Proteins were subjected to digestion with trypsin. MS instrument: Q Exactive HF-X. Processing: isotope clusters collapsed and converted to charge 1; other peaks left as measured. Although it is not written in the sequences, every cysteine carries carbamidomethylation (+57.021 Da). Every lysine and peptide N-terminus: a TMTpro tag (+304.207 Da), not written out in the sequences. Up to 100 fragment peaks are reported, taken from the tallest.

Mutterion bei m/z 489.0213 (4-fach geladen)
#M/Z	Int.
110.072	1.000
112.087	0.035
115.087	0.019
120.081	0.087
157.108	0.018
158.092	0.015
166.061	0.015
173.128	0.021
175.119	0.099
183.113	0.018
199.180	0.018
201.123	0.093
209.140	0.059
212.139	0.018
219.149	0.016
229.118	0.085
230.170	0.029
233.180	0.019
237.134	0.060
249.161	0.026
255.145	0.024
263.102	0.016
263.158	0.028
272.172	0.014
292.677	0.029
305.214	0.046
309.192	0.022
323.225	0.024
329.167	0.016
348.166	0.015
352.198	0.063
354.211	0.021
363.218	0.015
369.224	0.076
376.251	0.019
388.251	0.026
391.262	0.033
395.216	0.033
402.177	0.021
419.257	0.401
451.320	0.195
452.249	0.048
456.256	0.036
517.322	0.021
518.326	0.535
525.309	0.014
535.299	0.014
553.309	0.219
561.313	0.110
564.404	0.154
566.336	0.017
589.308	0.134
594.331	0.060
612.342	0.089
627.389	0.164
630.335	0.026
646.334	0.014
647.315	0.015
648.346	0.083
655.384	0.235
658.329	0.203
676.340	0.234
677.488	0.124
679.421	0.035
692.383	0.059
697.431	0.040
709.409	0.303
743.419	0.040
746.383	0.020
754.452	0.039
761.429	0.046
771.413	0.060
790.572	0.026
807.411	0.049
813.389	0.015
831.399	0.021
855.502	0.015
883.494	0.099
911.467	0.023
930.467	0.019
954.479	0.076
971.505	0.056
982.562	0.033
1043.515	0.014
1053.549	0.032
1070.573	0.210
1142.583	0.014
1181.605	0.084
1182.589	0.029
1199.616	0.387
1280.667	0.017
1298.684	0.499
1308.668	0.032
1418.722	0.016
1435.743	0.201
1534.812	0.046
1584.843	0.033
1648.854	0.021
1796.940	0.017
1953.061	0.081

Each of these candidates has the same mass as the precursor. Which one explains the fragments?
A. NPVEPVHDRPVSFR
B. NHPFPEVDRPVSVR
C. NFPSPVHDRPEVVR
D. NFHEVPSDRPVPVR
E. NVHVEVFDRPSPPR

Candidate E. Matching the b and y ions to the spectrum gives 4 for A, 3 for B, 5 for C, 5 for D and 19 for E.

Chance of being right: 99%
Peaks accounted for:
- Imm-H, 110.072
- Imm-R-NH3, 112.087
- Imm-F, 120.081
- y1-H2O, 157.108
- y1-NH3, 158.092
- y1, 175.119
- int. VE-CO, 201.123
- int. VH-CO, 209.140
- int. VE, 229.118
- int. VH, 237.134
- y2-NH3, 255.145
- int. FD, 263.102
- y2, 272.172
- cleaved tag, 305.214
- y3-NH3, 352.198
- y3, 369.224
- a1, 391.262
- b1, 419.257
- y4, 456.256
- b2, 518.326
- y5-H2O, 535.299
- y5, 553.309
- a3, 627.389
- b3, 655.384
- y6-NH3, 692.383
- y6, 709.409
- b4, 754.452
- y7-NH3, 807.411
- a5, 855.502
- b5, 883.494
- y8-NH3, 954.479
- y8, 971.505
- b6, 982.562
- y9-NH3, 1053.549
- y9, 1070.573
- y10-H2O, 1181.605
- y10-NH3, 1182.589
- y10, 1199.616
- y11-H2O, 1280.667
- y11, 1298.684
- y12-NH3, 1418.722
- y12, 1435.743
- y13, 1534.812
- b11, 1584.843
- precursor, 1953.061